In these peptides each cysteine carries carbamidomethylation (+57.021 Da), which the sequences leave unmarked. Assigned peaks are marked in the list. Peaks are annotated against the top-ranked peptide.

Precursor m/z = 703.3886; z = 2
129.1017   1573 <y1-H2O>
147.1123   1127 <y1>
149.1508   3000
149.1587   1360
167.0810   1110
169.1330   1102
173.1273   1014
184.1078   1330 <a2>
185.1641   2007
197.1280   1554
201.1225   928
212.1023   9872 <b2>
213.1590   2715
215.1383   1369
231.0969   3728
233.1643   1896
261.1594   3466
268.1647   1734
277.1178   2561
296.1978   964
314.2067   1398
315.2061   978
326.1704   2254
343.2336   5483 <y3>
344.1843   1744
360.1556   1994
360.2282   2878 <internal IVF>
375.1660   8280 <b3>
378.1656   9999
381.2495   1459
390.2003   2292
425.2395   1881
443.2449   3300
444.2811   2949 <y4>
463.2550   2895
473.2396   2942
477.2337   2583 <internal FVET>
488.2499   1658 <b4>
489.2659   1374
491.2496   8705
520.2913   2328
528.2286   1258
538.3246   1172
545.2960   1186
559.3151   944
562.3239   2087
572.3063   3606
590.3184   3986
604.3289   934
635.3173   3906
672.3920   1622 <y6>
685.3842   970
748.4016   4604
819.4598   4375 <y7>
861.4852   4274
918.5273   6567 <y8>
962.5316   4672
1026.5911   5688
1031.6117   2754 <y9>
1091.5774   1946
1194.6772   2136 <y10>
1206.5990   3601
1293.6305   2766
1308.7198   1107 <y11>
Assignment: PNYIVFVETPVK
Certainty: 99%
Mods: none
Chemical formula: C68H104N14O18
Mass error: -1.9 ppm
Bond coverage: 9 of 11
Observed mass: 1404.763 Da
Specificity: one end was not made by the enzyme

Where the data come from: Taxon: Homo sapiens. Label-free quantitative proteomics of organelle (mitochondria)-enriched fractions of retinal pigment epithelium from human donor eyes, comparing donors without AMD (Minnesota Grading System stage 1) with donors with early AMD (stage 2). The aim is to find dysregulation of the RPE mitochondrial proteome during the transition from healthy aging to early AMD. Digestion enzyme: trypsin. Acquired on Orbitrap Fusion Lumos.